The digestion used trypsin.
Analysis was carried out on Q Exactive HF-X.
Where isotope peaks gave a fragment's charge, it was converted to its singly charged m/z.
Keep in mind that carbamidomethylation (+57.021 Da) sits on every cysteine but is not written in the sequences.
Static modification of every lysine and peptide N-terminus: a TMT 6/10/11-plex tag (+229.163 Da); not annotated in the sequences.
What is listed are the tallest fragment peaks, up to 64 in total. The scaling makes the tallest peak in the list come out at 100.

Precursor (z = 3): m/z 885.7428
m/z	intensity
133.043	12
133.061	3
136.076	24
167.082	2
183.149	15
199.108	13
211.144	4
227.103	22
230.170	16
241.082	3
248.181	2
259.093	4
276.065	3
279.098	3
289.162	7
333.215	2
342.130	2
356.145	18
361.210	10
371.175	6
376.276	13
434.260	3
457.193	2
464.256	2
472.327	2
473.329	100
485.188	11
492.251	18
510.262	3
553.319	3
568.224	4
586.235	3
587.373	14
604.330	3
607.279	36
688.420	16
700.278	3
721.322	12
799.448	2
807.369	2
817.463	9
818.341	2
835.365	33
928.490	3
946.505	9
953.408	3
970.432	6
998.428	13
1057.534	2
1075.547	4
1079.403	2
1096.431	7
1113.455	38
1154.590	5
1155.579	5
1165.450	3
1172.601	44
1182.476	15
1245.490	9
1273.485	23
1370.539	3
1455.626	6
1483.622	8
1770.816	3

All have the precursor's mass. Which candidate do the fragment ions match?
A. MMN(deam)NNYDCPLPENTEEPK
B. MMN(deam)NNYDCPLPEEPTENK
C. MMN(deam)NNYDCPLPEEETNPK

Best fit: C

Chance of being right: 98%
Fragment ions: y2 at 473.329, y8 at 1172.601, b7 at 1113.455, b3 at 607.279, b5 at 835.365, Imm-Y at 136.076, b8 at 1273.485, internal PE at 227.103, b2 at 492.251, internal PEE at 356.145, whole tag at 230.170, y4 at 688.420, internal PL-28 at 183.149, y3 at 587.373, y1 at 376.276, b6 at 998.428, internal PE-28 at 199.108, b4 at 721.322, Imm-C(cam) at 133.043, internal PEEE at 485.188, b1 at 361.210, y6 at 946.505, a8 at 1245.490, y5 at 817.463, b10 at 1483.622, b7-17 at 1096.431, a10 at 1455.626, internal CPL at 371.175, a6 at 970.432, y8-17 at 1155.579, y8-18 at 1154.590, internal EE at 259.093, y7 at 1075.547, internal PL at 211.144, internal YD at 279.098, internal PEEET at 586.235, y6-18 at 928.490, internal EE-18 at 241.082, b9 at 1370.539, internal PEEETN at 700.278, internal DC at 276.065, y5-18 at 799.448, b5-17 at 818.341, a1 at 333.215, a5 at 807.369, a2 at 464.256, y7-18 at 1057.534